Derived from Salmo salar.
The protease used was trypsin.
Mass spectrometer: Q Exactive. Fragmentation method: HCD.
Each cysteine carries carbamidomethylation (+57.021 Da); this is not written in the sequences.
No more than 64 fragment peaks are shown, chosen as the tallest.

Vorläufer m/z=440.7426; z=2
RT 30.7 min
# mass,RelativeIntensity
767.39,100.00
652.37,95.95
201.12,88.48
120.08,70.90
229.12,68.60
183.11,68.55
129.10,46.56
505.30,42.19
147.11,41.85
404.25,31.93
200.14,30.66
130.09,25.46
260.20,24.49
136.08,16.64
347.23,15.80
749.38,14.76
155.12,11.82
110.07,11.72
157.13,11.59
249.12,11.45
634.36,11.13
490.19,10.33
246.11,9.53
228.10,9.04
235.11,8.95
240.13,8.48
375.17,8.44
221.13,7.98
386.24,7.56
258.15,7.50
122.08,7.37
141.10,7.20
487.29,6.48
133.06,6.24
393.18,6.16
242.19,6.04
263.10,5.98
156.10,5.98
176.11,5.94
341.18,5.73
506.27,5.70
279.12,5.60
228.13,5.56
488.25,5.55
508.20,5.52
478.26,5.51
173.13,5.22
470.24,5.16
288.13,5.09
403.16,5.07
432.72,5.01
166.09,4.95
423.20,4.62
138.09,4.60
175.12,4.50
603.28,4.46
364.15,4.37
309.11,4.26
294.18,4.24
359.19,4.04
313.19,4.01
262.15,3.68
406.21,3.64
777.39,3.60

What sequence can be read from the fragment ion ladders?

The 2+ precursor ion, m/z 440.7426, has neutral mass 879.471 Da.

Here is the y series, read from the C-terminus and starting from water plus a proton (19.018):
y1 147.11: +128.09 = K
y2 260.20: +113.09 = L/I
y3 347.23: +87.03 = S
y4 404.25: +57.02 = G
y5 505.30: +101.05 = T
y6 652.37: +147.07 = F
y7 767.39: +115.02 = D
The whole peptide (MH+) lies 113.09 above the last y ion, matching L/I

The match is IDFTGSLK (calculated mass 879.470 Da). The ladders do not distinguish L from I.

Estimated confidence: 99%
Fragment annotation:
y1	147.11
y2	260.20
y3	347.23
y4	404.25
y5	505.30
y6	652.37
y7	767.39
b2	229.12
y1-H2O	129.10
y1-NH3	130.09
y2-H2O	242.19
y4-H2O	386.24
y5-H2O	487.29
y6-H2O	634.36
y7-H2O	749.38
b6-H2O	603.28
a2	201.12
int(FT-CO)	221.13
int(TGS-H2O)	228.10
int(DF-CO)	235.11
int(GSL-H2O)	240.13
int(TGS)	246.11
int(FT)	249.12
int(GSL)	258.15
int(DF)	263.10
int(TGSL)	359.19
int(DFT)	364.15
int(FTGS)	393.18
imm. F	120.08